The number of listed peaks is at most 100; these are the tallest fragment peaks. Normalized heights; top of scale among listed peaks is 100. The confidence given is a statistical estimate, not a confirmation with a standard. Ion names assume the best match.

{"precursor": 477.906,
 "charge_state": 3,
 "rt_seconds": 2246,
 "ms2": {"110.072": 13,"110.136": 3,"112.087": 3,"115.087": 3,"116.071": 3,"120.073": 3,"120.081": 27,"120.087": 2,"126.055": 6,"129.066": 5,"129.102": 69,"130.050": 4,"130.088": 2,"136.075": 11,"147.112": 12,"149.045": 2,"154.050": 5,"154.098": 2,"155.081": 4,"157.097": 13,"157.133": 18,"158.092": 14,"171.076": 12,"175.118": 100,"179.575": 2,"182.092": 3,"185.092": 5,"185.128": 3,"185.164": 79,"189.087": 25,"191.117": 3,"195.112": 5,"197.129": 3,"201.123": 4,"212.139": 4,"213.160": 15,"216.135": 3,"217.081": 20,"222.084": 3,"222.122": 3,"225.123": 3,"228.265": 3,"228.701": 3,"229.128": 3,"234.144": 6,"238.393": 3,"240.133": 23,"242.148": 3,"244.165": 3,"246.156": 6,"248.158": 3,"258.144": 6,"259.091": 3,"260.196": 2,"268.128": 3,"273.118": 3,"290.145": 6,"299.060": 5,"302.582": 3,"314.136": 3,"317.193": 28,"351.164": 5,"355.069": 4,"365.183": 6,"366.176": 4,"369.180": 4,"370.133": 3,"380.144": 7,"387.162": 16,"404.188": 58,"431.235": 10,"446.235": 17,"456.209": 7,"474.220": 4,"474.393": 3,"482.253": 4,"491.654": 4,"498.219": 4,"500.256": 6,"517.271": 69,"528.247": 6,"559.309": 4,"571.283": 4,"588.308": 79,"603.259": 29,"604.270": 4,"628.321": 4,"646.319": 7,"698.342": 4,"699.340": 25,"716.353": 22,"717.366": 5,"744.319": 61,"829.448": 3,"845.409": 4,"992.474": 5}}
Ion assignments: 112.087 is immonium R-NH3 | 157.133 is internal-AL-CO | 158.092 is y1-NH3 | 175.118 is y1 | 185.128 is internal-AL | 189.087 is a2 | 217.081 is b2 | 240.133 is internal-EK-H2O | 242.148 is internal-LQ | 258.144 is internal-EK | 259.091 is internal-EQ(+0.98) | 273.118 is y2-NH3 | 290.145 is y2 | 387.162 is y3-NH3 | 404.188 is y3 | 456.209 is b4-H2O | 474.220 is b4 | 517.271 is y4 | 571.283 is y5-NH3 | 588.308 is y5 | 603.259 is b5 | 699.340 is y6-NH3 | 716.353 is precursor++ | 829.448 is y7
Ranking:
* SEKEQ(+0.98)LQALNDR, 0.99
Chemical formula: C58H98N18O24
Monoisotopic mass: 1430.7001 Da
Share of listed intensity explained: 48%
Cleavages seen: 8 of 11
From protein: Neurofilament heavy polypeptide (NEFH, P12036)
Position in protein: 96-107
Protein's organism: Homo sapiens
Precursor neutral mass: 1430.696 Da

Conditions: organism=Homo sapiens. The digesting enzyme was trypsin. The peptide ions were fragmented by HCD.